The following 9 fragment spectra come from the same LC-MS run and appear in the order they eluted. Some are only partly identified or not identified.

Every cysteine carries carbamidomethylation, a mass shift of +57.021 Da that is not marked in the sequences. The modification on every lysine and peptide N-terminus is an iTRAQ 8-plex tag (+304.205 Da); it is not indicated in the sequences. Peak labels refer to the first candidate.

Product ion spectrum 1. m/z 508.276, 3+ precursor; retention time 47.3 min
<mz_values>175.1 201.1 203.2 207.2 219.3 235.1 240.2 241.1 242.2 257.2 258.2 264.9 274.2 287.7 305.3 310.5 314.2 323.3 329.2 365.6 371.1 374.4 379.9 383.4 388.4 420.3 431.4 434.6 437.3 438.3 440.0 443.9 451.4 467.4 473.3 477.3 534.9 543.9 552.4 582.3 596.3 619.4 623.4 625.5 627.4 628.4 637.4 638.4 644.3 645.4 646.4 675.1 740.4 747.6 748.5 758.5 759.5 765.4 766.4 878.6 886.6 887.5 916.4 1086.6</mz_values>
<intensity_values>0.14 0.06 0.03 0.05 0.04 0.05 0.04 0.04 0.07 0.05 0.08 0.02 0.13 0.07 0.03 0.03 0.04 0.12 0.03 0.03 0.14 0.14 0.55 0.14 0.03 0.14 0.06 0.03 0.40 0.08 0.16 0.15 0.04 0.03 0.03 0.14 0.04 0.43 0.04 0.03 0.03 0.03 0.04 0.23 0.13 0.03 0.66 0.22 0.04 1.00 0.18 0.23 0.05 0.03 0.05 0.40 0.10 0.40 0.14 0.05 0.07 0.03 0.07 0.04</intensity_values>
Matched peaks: 175.1 (y1), 274.2 (y2), 437.3 (y3), 219.3 (y3^2+), 637.4 (y5), 765.4 (y6), 383.4 (y6^2+), 878.6 (y7), 440.0 (y7^2+), 552.4 (y10^2+), 420.3 (b1), 477.3 (b2), 645.4 (b4), 323.3 (b4^2+), 758.5 (b5), 379.9 (b5^2+), 886.6 (b6), 443.9 (b6^2+), 1086.6 (b8), 543.9 (b8^2+), 625.5 (b9^2+), 675.1 (b10^2+), 257.2 (y2-17), 374.4 (y6-18^2+), 627.4 (b4-18), 740.4 (b5-18), 371.1 (b5-18^2+), 438.3 (y3 isotope), 638.4 (y5 isotope), 646.4 (b4 isotope), 759.5 (b5 isotope), 766.4 (y6 isotope), 887.5 (b6 isotope)
Top candidate: N[Deamidated]GPALQEAYVR 99%
Calculated mass: 1521.8094 Da
Explained intensity: 84%
Backbone bonds with an ion: 8 of 10
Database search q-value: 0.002

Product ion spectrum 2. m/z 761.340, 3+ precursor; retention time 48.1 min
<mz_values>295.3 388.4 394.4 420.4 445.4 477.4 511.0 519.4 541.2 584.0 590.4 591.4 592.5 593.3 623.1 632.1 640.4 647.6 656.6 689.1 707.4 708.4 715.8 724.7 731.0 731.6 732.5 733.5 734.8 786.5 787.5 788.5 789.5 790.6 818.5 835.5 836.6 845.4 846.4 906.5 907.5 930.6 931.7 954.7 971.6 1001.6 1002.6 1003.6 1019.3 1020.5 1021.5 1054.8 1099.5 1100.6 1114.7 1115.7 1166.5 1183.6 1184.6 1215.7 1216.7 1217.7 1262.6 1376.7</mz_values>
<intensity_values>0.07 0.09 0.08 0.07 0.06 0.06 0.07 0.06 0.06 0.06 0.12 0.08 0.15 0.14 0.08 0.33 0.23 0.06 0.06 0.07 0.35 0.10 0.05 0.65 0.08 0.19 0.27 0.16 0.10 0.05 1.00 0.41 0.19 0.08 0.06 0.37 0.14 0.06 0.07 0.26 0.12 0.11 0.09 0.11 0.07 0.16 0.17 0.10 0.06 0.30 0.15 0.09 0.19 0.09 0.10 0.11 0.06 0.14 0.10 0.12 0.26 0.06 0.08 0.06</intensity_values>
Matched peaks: 593.3 (y4), 707.4 (y5), 835.5 (y6), 906.5 (y7), 1020.5 (y8), 511.0 (y8^2+), 1183.6 (y9), 592.5 (y9^2+), 656.6 (y10^2+), 420.4 (b1), 477.4 (b2), 640.4 (b3), 787.5 (b4), 971.6 (b6), 1099.5 (b7), 1262.6 (b8), 632.1 (b8^2+), 1376.7 (b9), 689.1 (b9^2+), 724.7 (b10^2+), 845.4 (b12^2+), 954.7 (b13^2+), 1054.8 (b15^2+), 818.5 (y6-17), 1166.5 (y9-17), 623.1 (b8-18^2+), 708.4 (y5 isotope), 836.6 (y6 isotope), 907.5 (y7 isotope), 1021.5 (y8 isotope), 1100.6 (b7 isotope), 1184.6 (y9 isotope)
Top candidate: DGYM[Oxidation]PSQYNAQNW[Dioxidation]EAR 85%
Calculated mass: 2281.0013 Da
Explained intensity: 61%
Backbone bonds with an ion: 13 of 15
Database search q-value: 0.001

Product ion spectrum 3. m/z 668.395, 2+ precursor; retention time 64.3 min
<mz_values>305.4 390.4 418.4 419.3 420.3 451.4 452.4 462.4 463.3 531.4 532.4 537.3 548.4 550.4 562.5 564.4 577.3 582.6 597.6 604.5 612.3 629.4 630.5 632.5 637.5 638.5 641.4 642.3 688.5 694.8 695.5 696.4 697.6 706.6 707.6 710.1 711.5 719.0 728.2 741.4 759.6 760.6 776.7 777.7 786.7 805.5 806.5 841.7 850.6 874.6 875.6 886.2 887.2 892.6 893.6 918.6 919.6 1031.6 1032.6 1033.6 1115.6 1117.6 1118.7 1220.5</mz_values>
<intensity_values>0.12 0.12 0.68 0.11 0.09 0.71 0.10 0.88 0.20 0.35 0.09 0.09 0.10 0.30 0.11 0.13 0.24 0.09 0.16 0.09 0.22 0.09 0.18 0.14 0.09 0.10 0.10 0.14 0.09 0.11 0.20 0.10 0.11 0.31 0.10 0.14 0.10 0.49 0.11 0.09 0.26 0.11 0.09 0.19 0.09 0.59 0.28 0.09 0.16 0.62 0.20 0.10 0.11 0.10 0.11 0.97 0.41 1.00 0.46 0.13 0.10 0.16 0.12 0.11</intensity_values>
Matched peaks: 462.4 (y4), 577.3 (y5), 706.6 (y6), 805.5 (y7), 918.6 (y8), 418.4 (b1), 531.4 (b2), 630.5 (b3), 759.6 (b4), 874.6 (b5), 390.4 (a1), 419.3 (b1 isotope), 463.3 (y4 isotope), 532.4 (b2 isotope), 707.6 (y6 isotope), 760.6 (b4 isotope), 806.5 (y7 isotope), 875.6 (b5 isotope), 919.6 (y8 isotope)
Top candidate: LIVEN[Deamidated]LSSR 95%
Calculated mass: 1334.7712 Da
Explained intensity: 47%
Backbone bonds with an ion: 5 of 8
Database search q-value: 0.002

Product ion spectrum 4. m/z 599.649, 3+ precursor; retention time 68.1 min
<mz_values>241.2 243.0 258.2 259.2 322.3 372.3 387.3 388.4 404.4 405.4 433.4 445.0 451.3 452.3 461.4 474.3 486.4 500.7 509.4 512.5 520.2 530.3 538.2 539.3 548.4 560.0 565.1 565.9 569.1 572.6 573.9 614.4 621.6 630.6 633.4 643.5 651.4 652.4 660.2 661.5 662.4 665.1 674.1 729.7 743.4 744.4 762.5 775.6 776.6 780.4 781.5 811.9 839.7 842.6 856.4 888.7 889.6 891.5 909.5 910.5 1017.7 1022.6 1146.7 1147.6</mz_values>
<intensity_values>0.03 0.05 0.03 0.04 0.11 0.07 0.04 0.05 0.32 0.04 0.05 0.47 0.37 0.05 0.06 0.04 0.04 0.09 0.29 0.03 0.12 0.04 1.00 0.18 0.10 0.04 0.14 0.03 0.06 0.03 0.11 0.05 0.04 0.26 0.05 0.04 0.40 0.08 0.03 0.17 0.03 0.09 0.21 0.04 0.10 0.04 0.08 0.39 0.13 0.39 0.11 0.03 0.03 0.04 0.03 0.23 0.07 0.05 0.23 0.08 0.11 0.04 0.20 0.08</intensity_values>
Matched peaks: 322.3 (y2), 451.3 (y3), 538.2 (y4), 651.4 (y5), 780.4 (y6), 909.5 (y7), 1022.6 (y8), 404.4 (b1), 461.4 (b2), 548.4 (b3), 661.5 (b4), 775.6 (b5), 888.7 (b6), 445.0 (b6^2+), 1017.7 (b7), 509.4 (b7^2+), 1146.7 (b8), 573.9 (b8^2+), 630.6 (b9^2+), 674.1 (b10^2+), 520.2 (y4-18), 633.4 (y5-18), 762.5 (y6-18), 891.5 (y7-18), 643.5 (b4-18), 565.1 (b8-18^2+), 665.1 (b10-18^2+), 405.4 (b1 isotope), 452.3 (y3 isotope), 539.3 (y4 isotope), 652.4 (y5 isotope), 662.4 (b4 isotope), 776.6 (b5 isotope), 781.5 (y6 isotope), 889.6 (b6 isotope), 910.5 (y7 isotope), 1147.6 (b8 isotope)
Top candidate: VGSLNLEELSEM[Oxidation]R 99%
Calculated mass: 1795.9293 Da
Explained intensity: 85%
Backbone bonds with an ion: 11 of 12
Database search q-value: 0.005

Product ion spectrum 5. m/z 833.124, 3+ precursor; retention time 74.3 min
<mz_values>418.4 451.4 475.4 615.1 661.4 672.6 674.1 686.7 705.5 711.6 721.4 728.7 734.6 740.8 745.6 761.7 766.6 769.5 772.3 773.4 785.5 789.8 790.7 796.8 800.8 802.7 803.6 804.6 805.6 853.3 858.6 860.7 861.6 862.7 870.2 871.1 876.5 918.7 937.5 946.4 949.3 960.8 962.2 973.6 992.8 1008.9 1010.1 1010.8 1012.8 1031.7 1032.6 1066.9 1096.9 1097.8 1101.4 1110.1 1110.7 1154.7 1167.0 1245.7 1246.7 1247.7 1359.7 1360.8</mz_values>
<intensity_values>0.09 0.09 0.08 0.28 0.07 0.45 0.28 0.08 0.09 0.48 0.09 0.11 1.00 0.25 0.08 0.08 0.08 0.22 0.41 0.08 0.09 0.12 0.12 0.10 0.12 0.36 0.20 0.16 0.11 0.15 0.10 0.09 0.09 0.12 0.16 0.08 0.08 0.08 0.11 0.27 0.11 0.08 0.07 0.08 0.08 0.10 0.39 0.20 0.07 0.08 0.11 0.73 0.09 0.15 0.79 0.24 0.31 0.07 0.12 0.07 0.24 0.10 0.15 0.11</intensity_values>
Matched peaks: 1154.7 (y10), 475.4 (b2), 615.1 (b6^2+), 672.6 (b7^2+), 802.7 (b9^2+), 853.3 (b10^2+), 946.4 (b12^2+), 1010.1 (b13^2+), 1066.9 (b14^2+), 1110.1 (b15^2+), 1167.0 (b16^2+), 1101.4 (b15-18^2+)
Top candidate: AVTGYKDPYTGEQISLF 90%
Calculated mass: 2496.3362 Da
Explained intensity: 34%
Backbone bonds with an ion: 10 of 16
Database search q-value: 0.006

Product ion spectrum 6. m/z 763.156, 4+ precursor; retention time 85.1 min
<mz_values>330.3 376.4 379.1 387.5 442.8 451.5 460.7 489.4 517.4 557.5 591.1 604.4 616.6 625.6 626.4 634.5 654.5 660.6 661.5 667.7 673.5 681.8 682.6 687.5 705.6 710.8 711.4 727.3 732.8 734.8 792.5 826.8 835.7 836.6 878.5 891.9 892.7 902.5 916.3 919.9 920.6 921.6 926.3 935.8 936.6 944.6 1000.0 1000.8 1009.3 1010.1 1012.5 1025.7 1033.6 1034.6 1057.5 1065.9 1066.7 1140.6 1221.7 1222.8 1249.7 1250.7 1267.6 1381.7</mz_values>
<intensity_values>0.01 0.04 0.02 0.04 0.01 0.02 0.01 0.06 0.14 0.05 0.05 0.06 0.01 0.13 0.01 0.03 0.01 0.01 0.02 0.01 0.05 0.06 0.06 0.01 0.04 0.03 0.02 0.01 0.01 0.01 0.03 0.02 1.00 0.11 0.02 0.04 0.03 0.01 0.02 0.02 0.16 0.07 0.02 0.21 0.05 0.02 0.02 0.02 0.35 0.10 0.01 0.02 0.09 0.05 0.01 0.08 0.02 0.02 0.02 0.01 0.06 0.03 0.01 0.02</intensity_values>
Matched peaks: 878.5 (y6), 835.7 (y10^2+), 935.8 (y12^2+), 1009.3 (y13^2+), 1065.9 (y14^2+), 376.4 (b1), 489.4 (b2), 604.4 (b3), 705.6 (b4), 792.5 (b5), 920.6 (b6), 1033.6 (b7), 517.4 (b7^2+), 1249.7 (b9-18), 625.6 (b9-18^2+), 921.6 (b6 isotope), 1034.6 (b7 isotope)
Top candidate: AIDTSQLFSIPKDFW[Dioxidation]EQEVR 85%
Calculated mass: 3048.6018 Da
Explained intensity: 67%
Backbone bonds with an ion: 10 of 19
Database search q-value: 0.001

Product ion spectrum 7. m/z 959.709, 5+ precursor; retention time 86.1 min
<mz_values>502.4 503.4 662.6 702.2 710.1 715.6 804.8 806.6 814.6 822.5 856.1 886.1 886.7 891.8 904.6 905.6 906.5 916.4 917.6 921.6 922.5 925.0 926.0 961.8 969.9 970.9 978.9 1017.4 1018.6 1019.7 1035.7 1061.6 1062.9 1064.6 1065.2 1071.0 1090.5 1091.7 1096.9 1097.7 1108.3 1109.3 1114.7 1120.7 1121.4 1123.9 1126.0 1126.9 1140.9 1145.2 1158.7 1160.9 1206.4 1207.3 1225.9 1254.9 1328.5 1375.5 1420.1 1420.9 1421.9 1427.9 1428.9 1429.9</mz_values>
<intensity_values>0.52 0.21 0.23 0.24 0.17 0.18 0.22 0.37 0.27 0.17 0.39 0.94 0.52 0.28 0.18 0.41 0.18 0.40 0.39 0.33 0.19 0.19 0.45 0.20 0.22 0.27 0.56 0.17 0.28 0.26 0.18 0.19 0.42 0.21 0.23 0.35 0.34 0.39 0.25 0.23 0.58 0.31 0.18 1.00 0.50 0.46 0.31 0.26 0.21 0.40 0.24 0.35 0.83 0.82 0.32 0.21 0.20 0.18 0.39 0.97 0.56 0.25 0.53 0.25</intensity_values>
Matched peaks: no assignments
Top candidate: no confident match

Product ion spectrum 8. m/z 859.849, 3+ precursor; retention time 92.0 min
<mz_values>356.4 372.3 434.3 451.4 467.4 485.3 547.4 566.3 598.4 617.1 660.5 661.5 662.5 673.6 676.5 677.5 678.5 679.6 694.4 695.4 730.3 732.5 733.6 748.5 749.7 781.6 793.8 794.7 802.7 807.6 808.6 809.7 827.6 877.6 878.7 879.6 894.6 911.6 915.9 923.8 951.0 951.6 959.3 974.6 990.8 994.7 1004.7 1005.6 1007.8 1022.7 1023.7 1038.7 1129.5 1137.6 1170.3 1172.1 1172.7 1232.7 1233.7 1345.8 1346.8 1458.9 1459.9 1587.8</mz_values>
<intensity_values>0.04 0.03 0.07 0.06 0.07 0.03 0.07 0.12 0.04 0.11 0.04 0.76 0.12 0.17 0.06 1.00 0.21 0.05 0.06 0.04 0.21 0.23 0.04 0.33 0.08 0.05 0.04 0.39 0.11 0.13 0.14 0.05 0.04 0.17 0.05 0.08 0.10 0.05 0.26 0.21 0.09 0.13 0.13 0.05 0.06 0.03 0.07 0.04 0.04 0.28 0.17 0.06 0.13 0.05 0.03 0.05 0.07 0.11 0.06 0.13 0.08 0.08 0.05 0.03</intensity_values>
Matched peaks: 451.4 (y1), 677.5 (y3), 748.5 (y4), 877.6 (y5), 990.8 (y6), 694.4 (b3), 807.6 (b4), 894.6 (b5), 1022.7 (b6), 1587.8 (b11), 794.7 (b11^2+), 915.9 (b13^2+), 951.0 (b14^2+), 660.5 (y3-17), 676.5 (b3-18), 1004.7 (b6-18), 994.7 (a6), 617.1 (y8^2+ or b8^2+), 673.6 (y9^2+ or b9^2+), 730.3 (y10^2+ or b10^2+), 1232.7 (b8 or y8), 1345.8 (b9 or y9), 1458.9 (y10 or b10), 678.5 (y3 isotope), 695.4 (b3 isotope), 749.7 (y4 isotope), 878.7 (y5 isotope), 1023.7 (b6 isotope)
Top candidate: EIFLSQPILLELEAP[Oxidation]LK 70%

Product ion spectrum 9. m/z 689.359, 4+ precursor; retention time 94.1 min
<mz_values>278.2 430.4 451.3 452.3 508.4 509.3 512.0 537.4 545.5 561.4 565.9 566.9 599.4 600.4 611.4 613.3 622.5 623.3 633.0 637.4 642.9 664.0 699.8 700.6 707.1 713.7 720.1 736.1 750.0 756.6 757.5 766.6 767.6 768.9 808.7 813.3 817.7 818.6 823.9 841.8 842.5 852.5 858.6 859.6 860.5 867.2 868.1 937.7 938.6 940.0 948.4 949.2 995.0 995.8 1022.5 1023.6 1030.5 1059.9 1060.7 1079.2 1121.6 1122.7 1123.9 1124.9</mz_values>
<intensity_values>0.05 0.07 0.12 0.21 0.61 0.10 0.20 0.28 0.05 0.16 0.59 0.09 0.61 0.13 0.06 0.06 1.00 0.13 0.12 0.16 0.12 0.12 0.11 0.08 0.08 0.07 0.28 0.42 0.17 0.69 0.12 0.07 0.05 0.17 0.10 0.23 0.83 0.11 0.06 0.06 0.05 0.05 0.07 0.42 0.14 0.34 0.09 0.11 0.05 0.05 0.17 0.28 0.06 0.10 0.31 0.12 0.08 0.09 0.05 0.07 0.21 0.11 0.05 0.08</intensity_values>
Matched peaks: 451.3 (y1), 508.4 (y2), 637.4 (y3), 766.6 (y4), 537.4 (y7^2+), 565.9 (y8^2+), 622.5 (y9^2+), 736.1 (y11^2+), 817.7 (y12^2+), 867.2 (y13^2+), 948.4 (y14^2+), 452.3 (b1), 599.4 (b2), 859.6 (b4), 1022.5 (b5), 512.0 (b5^2+), 1121.6 (b6), 756.6 (b9^2+), 813.3 (b10^2+), 841.8 (b11^2+), 995.0 (b14^2+), 613.3 (y9-18^2+), 509.3 (y2 isotope), 600.4 (b2 isotope), 860.5 (b4 isotope), 1023.6 (b5 isotope), 1122.7 (b6 isotope)
Top candidate: FFPYYVYNIIGGLDEEGK plus a sodium ion in place of a proton (+21.982 Da), site not determined 90%

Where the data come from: This one is from Rattus rattus. The sample: material: INS-1E insulinoma cells; strain: INS-1E. The digesting enzyme was trypsin. Data were collected with CID fragmentation on LTQ Orbitrap Velos. Low-resolution MS/MS; allow 0.5 m/z on fragment masses.